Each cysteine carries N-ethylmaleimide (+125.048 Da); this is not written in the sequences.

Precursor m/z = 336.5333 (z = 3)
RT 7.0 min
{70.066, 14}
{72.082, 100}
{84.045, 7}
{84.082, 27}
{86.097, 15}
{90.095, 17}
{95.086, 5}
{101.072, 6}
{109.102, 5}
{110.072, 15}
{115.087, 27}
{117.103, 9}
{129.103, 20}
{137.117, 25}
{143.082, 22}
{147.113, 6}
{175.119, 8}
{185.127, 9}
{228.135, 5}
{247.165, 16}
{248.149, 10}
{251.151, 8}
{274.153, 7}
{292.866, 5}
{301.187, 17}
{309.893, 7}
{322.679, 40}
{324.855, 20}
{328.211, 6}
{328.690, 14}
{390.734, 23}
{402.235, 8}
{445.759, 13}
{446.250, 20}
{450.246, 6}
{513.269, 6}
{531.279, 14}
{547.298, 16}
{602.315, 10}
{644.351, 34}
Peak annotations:
- imm. P, 70.066
- imm. V, 72.082
- imm. Q-NH3, 84.045
- imm. Q, 101.072
- imm. H, 110.072
- y1, 185.127
- b2, 228.135
- y4++, 274.153
- y5++, 322.679
- y6++, 390.734
- y7-NH3++, 446.250
- y3, 450.246
- y4, 547.298
- y5, 644.351
Rank 1: VQK[Label:13C(6)15N(2)]PPHQR[Label:13C(6)15N(4)], 98%
Mass error: -1.0 ppm; Share of listed intensity explained: 47%; Backbone bonds with an ion: 5 of 7; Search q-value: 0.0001; Protein match: Eukaryotic translation initiation factor 3 subunit D-1 (eIF3d1, Q9VCK0); Location: 98-105; Protein's organism: Drosophila melanogaster

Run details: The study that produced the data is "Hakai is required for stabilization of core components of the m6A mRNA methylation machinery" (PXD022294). Organism(s): Drosophila melanogaster. Proteins were digested with trypsin. Acquisition details: instrument Q Exactive Plus, fragmentation HCD.